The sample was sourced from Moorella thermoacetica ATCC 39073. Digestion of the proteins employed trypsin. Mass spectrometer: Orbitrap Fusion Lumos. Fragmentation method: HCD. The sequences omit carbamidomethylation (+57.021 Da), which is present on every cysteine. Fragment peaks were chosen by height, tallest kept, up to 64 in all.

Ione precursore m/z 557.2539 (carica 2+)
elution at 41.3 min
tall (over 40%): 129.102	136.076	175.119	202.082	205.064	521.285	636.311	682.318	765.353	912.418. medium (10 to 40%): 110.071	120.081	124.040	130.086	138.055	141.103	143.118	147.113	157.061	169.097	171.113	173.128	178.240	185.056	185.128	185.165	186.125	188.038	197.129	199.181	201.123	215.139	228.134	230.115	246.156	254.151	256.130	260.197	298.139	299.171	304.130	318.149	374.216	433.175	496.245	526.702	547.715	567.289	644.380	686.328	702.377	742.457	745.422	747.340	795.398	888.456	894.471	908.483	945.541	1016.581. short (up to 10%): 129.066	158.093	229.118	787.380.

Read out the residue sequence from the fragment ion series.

Converting the precursor at m/z 557.2539 (2+) to neutral mass gives 1112.493 Da.

With water plus a proton (19.018) as the starting point, the y ladder from the C-terminus reads:
y1 175.119: +156.101 = R
y2 246.156: +71.037 = A
y3 374.216: +128.060 = Q
y4 521.285: +147.069 = F
y5 636.311: +115.026 = D
y6 765.353: +129.042 = E
y7 912.418: +147.065 = F
Difference between MH+ and the last y ion: 201.08 = a gap consistent with N + S

Sequence with mass gaps: (201.08 Da)FEDFQAR.

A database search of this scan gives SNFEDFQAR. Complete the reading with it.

- SN: calculated 201.075, observed 201.08
Its calculated mass is 1112.489 Da, and the precursor gives 1112.493.

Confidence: confident, 99%
Annotation: y1 at 175.12 | y2 at 246.16 | y3 at 374.22 | y4 at 521.29 | y5 at 636.31 | y6 at 765.35 | y7 at 912.42 | b2 at 202.08 | y1-NH3 at 158.09 | y6-H2O at 747.34 | b2-NH3 at 185.06 | F immonium at 120.08